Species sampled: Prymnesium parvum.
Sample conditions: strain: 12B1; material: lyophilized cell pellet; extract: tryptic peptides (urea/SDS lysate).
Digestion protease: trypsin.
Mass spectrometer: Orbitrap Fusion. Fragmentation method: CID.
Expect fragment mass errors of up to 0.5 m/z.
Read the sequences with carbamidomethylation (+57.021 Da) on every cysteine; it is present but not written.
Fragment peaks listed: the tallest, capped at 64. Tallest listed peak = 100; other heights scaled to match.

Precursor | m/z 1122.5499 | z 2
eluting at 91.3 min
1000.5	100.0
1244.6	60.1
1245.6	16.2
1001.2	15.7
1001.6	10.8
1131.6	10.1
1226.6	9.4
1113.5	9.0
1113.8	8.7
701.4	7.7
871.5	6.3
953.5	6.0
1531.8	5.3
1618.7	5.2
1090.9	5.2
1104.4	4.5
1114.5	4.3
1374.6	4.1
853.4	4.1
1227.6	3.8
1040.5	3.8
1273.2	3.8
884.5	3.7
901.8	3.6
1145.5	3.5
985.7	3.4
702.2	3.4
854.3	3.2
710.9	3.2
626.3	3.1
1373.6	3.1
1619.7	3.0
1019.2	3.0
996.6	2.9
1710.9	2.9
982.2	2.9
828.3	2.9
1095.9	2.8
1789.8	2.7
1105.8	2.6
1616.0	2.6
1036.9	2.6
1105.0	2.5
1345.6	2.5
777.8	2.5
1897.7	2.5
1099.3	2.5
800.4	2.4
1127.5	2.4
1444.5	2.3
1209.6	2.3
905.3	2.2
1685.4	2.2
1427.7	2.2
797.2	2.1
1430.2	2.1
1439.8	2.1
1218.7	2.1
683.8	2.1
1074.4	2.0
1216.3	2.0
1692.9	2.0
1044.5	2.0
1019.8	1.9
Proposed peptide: AIAEAAVSSAEMLPSDPEQLSK
Posterior probability: 0.90
Modified residues: none
Chemical formula: C95H158N24O36S
Calculated monoisotopic mass: 2243.0991 Da
Matched intensity: 58%
Bond coverage: 7 of 21
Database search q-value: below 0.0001
Source protein: Uncharacterized protein (AB1Y20_022196, A0AB34JHP2)
Protein positions: 220-241
Precursor neutral mass: 2243.085 Da
Labelled peaks:
- b7, 626.3
- y6, 701.4
- y6 isotope, 702.2
- b9, 800.4
- b10, 871.5
- y9 or b11, 1000.5
- prec-H2O++, 1113.8
- b12, 1131.6
- b13-H2O or y11-H2O, 1226.6
- y11, 1244.6
- y11 isotope, 1245.6
- y12, 1373.6
- y13-NH3, 1427.7
- y14, 1531.8